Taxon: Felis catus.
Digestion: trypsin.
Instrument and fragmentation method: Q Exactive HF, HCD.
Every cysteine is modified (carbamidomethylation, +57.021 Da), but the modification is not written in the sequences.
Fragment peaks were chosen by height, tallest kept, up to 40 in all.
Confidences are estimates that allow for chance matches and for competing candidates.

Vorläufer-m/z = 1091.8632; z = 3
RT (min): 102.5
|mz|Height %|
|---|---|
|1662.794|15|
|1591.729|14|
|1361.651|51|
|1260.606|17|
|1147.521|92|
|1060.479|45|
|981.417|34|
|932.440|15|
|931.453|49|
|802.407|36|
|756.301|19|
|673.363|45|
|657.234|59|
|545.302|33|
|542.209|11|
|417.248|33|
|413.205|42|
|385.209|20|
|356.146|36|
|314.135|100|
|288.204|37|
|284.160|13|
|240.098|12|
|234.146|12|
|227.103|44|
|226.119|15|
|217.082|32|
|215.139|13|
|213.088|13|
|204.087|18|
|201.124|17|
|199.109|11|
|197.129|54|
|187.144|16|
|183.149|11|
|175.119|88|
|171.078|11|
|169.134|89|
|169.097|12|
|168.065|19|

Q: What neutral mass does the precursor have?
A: 3272.568 Da, from (m/z − 1.00728) × 3.

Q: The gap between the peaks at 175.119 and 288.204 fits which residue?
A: A difference of 113.085 is observed; it matches leucine or isoleucine (L/I), residue mass 113.084.

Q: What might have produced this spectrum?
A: TDPVPEEGEDVAATISATETLSEEEQQELR [99%]

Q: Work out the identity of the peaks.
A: 169.134 (PV-CO internal) | 175.119 (y1) | 187.144 (TI-CO internal) | 197.129 (PV internal) | 199.109 (PE-CO internal) | 201.124 (IS internal) | 213.088 (DP internal) | 215.139 (TI internal) | 217.082 (b2) | 227.103 (PE internal) | 288.204 (y2) | 314.135 (b3) | 356.146 (PEE internal) | 385.209 (a4) | 413.205 (b4) | 417.248 (y3) | 542.209 (PEEGE internal) | 545.302 (y4) | 657.234 (PEEGED internal) | 673.363 (y5) | 802.407 (y6) | 931.453 (y7) | 1060.479 (y8) | 1147.521 (y9) | 1260.606 (y10) | 1361.651 (y11) | 1591.729 (y13) | 1662.794 (y14)

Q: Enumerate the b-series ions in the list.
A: b2, b3 and b4.

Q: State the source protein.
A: Tumor protein D52 (TPD52, A0ABI7W8N9), residues 143 to 172.

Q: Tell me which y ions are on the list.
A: y1, y2, y3, y4, y5, y6, y7, y8, y9, y10, y11, y13 and y14.